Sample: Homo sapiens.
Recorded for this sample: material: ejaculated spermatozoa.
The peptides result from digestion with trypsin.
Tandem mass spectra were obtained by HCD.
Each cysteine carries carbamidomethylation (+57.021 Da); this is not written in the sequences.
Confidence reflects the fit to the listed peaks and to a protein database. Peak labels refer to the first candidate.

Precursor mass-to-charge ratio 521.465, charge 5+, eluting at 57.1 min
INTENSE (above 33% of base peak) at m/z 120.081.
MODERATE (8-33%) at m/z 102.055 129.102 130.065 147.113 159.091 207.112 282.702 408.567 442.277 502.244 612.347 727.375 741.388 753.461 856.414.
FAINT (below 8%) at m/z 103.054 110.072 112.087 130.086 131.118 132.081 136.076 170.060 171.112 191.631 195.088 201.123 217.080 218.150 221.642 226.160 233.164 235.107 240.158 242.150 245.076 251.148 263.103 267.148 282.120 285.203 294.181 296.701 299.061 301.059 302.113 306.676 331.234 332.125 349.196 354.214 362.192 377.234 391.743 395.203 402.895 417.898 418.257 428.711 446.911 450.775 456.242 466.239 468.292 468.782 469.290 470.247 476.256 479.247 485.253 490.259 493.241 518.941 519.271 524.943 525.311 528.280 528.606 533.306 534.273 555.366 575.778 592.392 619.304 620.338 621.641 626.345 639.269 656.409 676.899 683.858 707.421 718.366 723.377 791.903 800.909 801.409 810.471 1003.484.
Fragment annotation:
102.055,Imm-E
110.072,Imm-H
112.087,Imm-R-NH3
120.081,Imm-F
129.102,y1-H2O
130.086,y1-NH3
147.113,y1
159.091,Imm-W
191.631,b3++
195.088,int GH
201.123,y2-NH3
207.112,int SF-CO
217.080,int ES
218.150,y2
235.107,int SF
240.158,b4++
245.076,int DE
251.148,int HL
263.103,int FD
282.120,int SGH
285.203,b2
296.701,b5++
302.113,int WD
306.676,y6++
331.234,y3
354.214,b6++
362.192,y7-H2O++
395.203,int SGHL
417.898,b10+++
418.257,b7++
428.711,y8++
456.242,b11+++
468.292,y4
468.782,b8++
485.253,b12+++
493.241,y9-H2O++
502.244,y9++
525.311,y5
533.306,b9++
534.273,b13+++
575.778,y10++
592.392,b5
612.347,y6
621.641,b15+++
626.345,b10++
683.858,b11++
707.421,b6
718.366,b12-H2O++
723.377,y7-H2O
727.375,b12++
741.388,y7
791.903,b13-H2O++
800.909,b13++
801.409,b13++ isotope
856.414,y8
1003.484,y9
Proposed peptides:
* RKPPIDKTEWDSFFDESGHLAK (very strong)
PTMs: none
Formula: C118H175N31O36
Theoretical neutral mass: 2602.2816 Da
Backbone bonds with an ion: 20 of 21
From protein: TBC1 domain family member 21 (TBC1D21, Q8IYX1)
Observed mass: 2602.289 Da
Order taken from the database: R1-K2
Likely co-fragmented peptide: IQTKEPLPTLPLGR (3+, m/z 521.65): b2 242.150, y4 442.277, y6 656.409, y7 753.461, b7 810.471